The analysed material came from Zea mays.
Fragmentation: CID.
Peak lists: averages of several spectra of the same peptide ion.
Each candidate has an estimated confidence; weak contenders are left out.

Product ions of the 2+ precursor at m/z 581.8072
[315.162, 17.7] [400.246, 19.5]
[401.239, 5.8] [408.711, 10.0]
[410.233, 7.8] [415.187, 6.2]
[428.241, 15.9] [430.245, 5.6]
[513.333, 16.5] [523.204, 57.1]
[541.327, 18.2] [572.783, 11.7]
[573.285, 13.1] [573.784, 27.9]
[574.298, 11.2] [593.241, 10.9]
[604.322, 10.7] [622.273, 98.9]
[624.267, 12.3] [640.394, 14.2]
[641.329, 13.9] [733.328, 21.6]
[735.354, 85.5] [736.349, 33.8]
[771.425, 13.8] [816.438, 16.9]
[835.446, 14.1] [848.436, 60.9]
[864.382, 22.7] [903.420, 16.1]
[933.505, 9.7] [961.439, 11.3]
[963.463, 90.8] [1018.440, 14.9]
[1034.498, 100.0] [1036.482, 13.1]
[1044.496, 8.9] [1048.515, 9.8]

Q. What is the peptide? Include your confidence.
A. KADLLVMGC(+57.02)R
Estimated confidence: near certain

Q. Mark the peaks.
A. 315.162 [b3], 400.246 [a4], 410.233 [b4-H2O], 428.241 [b4], 513.333 [a5], 523.204 [y4], 541.327 [b5], 573.285 [precursor-NH3 2+], 622.273 [y5], 640.394 [b6], 735.354 [y6], 736.349 [y6 iso1], 771.425 [b7], 848.436 [y7], 963.463 [y8], 1034.498 [y9]